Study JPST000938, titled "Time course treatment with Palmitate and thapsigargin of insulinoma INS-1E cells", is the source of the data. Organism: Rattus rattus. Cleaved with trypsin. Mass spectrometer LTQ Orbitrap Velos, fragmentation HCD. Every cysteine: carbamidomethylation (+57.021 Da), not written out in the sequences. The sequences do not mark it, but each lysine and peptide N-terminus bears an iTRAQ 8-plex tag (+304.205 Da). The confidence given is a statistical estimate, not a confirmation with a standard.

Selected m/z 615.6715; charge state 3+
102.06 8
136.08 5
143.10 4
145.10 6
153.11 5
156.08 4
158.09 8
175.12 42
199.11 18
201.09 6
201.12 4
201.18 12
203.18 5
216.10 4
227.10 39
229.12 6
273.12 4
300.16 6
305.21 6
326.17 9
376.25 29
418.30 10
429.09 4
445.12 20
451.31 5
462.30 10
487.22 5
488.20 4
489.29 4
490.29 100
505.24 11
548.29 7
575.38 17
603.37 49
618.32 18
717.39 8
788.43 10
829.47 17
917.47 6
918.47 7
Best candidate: ANIPEVEAVLNTDR, probability 99%
Mods: only the fixed ones | Theoretical neutral mass: 1843.9946 Da | Bond coverage: 10 of 13
Peak assignments: Imm-E = 102.06 | y1-NH3 = 158.09 | y1 = 175.12 | int(PE-CO) = 199.11 | int(EA) = 201.09 | int(EV-CO) = 201.12 | int(NT) = 216.10 | int(PE) = 227.10 | int(EV) = 229.12 | y2-NH3 = 273.12 | int(VEA) = 300.16 | intact tag = 305.21 | int(PEV) = 326.17 | b1 = 376.25 | a2 = 462.30 | y4-H2O = 487.22 | y4-NH3 = 488.20 | b2 = 490.29 | y4 = 505.24 | a3 = 575.38 | b3 = 603.37 | y5 = 618.32 | y6 = 717.39 | y7 = 788.43 | b5 = 829.47 | y8 = 917.47 | y8 13C = 918.47